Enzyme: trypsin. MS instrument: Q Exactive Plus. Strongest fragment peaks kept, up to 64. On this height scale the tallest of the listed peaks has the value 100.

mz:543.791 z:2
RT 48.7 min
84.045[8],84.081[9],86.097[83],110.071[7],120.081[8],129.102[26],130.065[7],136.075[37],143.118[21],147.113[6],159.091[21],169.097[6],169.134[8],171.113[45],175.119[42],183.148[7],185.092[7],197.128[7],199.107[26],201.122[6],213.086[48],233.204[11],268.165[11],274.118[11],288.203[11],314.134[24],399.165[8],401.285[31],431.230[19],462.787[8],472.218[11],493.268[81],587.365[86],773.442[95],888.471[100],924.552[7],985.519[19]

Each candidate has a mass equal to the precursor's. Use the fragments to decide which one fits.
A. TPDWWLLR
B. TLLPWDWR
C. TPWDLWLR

The peptide is TPDWWLLR (A).

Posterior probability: 99%
Peak assignments: 175.119: y1; 288.203: y2; 401.285: y3; 587.365: y4; 773.442: y5; 888.471: y6; 985.519: y7; 493.268: y7^2; 199.107: b2; 314.134: b3; 171.113: a2; 185.092: int PD-28; 213.086: int PD; 399.165: int PDW; 86.097: imm L/I; 159.091: imm W